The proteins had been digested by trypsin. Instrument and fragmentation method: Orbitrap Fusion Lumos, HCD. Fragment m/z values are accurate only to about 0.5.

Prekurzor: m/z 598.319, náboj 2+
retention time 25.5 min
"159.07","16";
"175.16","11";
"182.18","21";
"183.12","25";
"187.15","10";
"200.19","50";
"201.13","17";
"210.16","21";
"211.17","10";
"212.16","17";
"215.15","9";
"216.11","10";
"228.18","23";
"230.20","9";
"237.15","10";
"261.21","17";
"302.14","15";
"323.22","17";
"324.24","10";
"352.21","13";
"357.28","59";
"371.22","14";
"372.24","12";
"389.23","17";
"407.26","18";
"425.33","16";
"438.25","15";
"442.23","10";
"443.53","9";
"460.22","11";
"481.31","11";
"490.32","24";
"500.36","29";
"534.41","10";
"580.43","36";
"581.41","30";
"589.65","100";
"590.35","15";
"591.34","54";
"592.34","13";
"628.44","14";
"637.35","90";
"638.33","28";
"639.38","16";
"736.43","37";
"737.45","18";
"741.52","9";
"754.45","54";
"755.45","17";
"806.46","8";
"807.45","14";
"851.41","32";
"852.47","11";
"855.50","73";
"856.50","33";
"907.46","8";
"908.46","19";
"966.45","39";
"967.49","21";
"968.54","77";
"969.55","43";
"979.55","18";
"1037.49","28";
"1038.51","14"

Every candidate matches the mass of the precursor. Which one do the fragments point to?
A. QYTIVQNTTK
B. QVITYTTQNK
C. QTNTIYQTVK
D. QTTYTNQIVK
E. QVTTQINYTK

Result: B, QVITYTTQNK. b and y ions matched: 2 for A, 11 for B, 5 for C, 3 for D and 4 for E.

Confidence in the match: 99%
Labelled peaks:
- 261.21: y2
- 389.23: y3
- 490.32: y4
- 591.34: y5
- 754.45: y6
- 855.50: y7
- 968.54: y8
- 534.41: y9²⁺
- 228.18: b2
- 442.23: b4
- 807.45: b7
- 371.22: y3-H2O
- 210.16: b2-H2O
- 323.22: b3-H2O
- 425.33: b4-NH3
- 200.19: a2
- 907.46: a8
- 589.65: prec-H2O²⁺
- 592.34: y5 13C
- 755.45: y6 13C
- 856.50: y7 13C
- 969.55: y8 13C